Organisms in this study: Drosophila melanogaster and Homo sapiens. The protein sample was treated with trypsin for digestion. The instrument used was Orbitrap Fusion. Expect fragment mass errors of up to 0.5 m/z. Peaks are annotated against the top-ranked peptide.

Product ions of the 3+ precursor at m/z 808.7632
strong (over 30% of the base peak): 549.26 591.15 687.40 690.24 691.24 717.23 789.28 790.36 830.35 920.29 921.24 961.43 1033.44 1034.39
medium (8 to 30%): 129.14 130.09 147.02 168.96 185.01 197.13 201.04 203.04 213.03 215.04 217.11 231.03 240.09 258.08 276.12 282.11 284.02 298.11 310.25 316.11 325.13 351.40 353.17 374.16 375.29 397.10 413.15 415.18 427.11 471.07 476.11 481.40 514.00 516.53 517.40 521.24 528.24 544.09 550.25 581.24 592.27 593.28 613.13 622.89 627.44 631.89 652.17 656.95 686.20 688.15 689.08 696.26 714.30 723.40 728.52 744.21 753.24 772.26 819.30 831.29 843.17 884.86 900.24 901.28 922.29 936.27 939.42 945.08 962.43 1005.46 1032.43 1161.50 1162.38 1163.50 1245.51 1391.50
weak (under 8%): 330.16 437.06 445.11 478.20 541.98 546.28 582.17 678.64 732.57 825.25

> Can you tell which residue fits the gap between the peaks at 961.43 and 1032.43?
With a residue mass of 71.04, alanine (A) matches the gap of 71.00.

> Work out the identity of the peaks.
mz,ion
147.02,y_1 +K
276.12,y_2 +E
476.11,y_4 +TV
591.15,y_5 +D
690.24,y_6 +V
789.28,y_7 +V
920.29,y_8 +M
1033.44,y_9 +L
732.57,y_13 2+
240.09,b_2 +[-17.0265]-QK
168.96,b_3 2+ +P
549.26,b_5 +VL
717.23,b_7 +PA
830.35,b_8 +L
961.43,b_9 +M
481.40,b_9 2+
1032.43,b_10 +A
1161.50,b_11 +E
581.24,b_11 2+
631.89,b_12 2+ +T
696.26,b_13 2+ +E
753.24,b_14 2+ +L
258.08,y_2-H2O
772.26,y_7-NH3
622.89,b_12-H2O 2+
687.40,b_13-H2O 2+
521.24,a_5
1245.51,y_11-H2O or b_12-NH3
550.25,b_5 iso1
592.27,y_5 iso1
691.24,y_6 iso1
790.36,y_7 iso1
831.29,b_8 iso1
921.24,y_8 iso1
962.43,b_9 iso1
1034.39,y_9 iso1

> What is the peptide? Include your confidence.
[-17.0265]-QKPVLPALMAETELMVVDTVEK
ID confidence: 99%
Could also be: nothing close

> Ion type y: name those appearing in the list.
y1, y2, y4, y5, y6, y7, y8, y9 and y13.

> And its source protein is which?
Exosome complex component 10 homolog (Rrp6, Q9VFF3, Drosophila melanogaster), residues 258 to 279.